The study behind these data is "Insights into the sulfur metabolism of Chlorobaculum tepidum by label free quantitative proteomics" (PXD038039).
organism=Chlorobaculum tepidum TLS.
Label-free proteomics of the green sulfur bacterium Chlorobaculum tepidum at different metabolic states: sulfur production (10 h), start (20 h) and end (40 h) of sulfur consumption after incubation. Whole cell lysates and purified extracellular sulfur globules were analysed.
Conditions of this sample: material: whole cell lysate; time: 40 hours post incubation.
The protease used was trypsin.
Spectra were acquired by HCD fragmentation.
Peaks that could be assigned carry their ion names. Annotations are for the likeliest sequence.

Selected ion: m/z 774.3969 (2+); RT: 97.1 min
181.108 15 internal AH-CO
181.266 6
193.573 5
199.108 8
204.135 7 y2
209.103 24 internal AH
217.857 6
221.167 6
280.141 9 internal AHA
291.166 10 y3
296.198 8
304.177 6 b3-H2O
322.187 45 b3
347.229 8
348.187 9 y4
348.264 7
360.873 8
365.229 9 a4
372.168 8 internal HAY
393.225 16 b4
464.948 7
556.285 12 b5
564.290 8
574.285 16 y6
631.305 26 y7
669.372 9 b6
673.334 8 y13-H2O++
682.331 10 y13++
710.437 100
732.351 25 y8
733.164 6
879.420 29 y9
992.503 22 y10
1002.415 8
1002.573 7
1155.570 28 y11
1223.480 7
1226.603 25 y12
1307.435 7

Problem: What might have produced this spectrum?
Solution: LAHAYLFTGPEGSGK 0.99